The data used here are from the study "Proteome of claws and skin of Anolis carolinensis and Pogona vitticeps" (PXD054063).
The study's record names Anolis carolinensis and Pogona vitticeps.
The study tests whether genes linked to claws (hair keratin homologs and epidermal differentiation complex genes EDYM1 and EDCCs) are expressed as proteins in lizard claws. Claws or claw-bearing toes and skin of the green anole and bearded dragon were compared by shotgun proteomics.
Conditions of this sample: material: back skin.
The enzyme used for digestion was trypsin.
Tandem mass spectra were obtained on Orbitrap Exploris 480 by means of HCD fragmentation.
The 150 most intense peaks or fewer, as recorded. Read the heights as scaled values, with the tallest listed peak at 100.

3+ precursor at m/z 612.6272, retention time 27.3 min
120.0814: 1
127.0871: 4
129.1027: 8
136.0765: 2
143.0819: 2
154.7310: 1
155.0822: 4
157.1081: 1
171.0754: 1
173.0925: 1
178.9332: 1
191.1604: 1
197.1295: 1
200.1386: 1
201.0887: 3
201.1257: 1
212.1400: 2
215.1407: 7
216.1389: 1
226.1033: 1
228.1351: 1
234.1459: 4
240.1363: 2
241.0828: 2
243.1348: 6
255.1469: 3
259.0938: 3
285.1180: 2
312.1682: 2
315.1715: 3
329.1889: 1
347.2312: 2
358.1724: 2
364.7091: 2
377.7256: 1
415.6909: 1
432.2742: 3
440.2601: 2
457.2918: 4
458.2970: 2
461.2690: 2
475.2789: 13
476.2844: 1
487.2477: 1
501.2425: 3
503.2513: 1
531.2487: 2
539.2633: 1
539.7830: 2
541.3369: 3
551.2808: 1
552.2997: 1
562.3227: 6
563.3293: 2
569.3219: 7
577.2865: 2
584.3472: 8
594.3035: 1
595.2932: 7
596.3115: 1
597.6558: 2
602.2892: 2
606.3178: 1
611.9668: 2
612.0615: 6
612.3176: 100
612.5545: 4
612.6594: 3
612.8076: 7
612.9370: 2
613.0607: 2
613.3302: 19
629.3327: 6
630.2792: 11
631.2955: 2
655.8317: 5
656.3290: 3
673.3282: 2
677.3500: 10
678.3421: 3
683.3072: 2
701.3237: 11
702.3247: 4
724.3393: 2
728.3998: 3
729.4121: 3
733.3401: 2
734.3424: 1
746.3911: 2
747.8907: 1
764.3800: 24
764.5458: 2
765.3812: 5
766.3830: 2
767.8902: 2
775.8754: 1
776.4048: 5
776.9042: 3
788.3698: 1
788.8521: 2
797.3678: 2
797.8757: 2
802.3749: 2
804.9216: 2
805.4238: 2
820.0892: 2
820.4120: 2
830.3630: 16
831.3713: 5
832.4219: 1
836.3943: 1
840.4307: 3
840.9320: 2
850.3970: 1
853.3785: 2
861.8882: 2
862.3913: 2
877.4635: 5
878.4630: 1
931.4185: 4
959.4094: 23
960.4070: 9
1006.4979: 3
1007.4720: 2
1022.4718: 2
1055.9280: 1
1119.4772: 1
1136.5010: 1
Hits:
  RQSEEAEELSN(deam)TNLSK [98%]
Monoisotopic mass: 1834.8545 Da | Share of listed intensity explained: 34% | Backbone bonds with an ion: 11 of 15 | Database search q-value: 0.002 | Neutral mass: 1834.860 Da
Identified fragments: 129.1027 y1-H2O, 216.1389 y2-H2O, 234.1459 y2, 347.2312 y3, 415.6909 b7^2, 461.2690 y4, 501.2425 b4, 562.3227 y5, 563.3293 y5 M+1, 595.2932 y11-NH3^2, 602.2892 a5, 630.2792 b5, 673.3282 a6, 677.3500 y6, 683.3072 b6-H2O, 701.3237 b6, 702.3247 b6 M+1, 724.3393 y13-NH3^2, 764.3800 y7, 765.3812 y7 M+1, 766.3830 y7 M+2, 802.3749 a7, 830.3630 b7, 831.3713 b7 M+1, 836.3943 b15-H2O^2, 877.4635 y8, 878.4630 y8 M+1, 931.4185 a8, 959.4094 b8, 960.4070 b8 M+1, 1006.4979 y9